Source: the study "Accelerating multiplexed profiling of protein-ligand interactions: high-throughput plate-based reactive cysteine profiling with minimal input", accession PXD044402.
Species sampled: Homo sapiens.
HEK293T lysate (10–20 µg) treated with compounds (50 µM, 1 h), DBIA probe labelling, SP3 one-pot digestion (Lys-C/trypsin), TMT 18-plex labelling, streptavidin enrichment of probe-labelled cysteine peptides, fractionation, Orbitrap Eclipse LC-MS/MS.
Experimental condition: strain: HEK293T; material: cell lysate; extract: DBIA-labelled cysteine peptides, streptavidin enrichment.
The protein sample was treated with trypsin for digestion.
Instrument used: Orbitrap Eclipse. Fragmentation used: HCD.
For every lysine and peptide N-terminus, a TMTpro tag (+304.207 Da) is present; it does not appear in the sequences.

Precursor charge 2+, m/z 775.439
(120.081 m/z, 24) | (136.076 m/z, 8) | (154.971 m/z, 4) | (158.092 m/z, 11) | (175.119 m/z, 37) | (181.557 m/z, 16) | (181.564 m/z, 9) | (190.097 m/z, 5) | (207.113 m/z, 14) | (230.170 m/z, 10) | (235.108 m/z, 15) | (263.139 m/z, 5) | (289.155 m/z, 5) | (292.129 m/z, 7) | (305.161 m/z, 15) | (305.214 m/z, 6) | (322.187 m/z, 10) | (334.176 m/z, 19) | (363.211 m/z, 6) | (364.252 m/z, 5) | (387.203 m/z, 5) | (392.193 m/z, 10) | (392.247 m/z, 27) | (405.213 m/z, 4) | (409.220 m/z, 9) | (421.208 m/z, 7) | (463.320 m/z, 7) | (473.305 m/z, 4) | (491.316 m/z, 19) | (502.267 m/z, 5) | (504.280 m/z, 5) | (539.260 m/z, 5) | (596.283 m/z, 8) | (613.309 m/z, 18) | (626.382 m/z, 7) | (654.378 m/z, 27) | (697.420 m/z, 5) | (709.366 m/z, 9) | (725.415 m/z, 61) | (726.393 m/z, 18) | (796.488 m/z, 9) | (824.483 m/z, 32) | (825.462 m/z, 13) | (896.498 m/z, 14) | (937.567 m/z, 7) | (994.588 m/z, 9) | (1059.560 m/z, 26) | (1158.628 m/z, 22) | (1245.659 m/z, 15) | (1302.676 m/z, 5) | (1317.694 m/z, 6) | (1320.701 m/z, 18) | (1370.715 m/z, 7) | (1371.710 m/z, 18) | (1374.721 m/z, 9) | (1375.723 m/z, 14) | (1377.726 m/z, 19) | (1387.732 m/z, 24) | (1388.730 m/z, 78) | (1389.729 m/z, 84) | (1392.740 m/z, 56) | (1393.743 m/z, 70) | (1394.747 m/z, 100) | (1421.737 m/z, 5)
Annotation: 175.119 -> y1 +R | 322.187 -> y2 +F | 409.220 -> y3 +S | 613.309 -> y5 +GF | 726.393 -> y6 +L | 825.462 -> y7 +V | 896.498 -> y8 +A | 1059.560 -> y9 +Y | 1158.628 -> y10 +V | 392.247 -> b1 +S | 491.316 -> b2 +V | 654.378 -> b3 +Y | 725.415 -> b4 +A | 824.483 -> b5 +V | 937.567 -> b6 +L | 994.588 -> b7 +G | 158.092 -> y1-17 | 305.161 -> y2-17 | 392.193 -> y3-17 | 539.260 -> y4-17 | 596.283 -> y5-17 | 709.366 -> y6-17 | 473.305 -> b2-18 | 364.252 -> a1 | 463.320 -> a2 | 626.382 -> a3 | 697.420 -> a4 | 796.488 -> a5 | 207.113 -> internal-YA-28 | 235.108 -> internal-YA | 263.139 -> internal-VY | 292.129 -> internal-GFS | 334.176 -> internal-VYA | 405.213 -> internal-LGFS | 120.081 -> imm. F | 136.076 -> imm. Y | 305.214 -> tag ion
Best candidate: SVYAVLGFSFR
Confidence in the match: 0.99
Intensity explained: 48%
Cleavages seen: 10 of 10
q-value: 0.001
From protein: Threonine--tRNA ligase, mitochondrial (TARS2, Q9BW92)
Position in protein: 481-491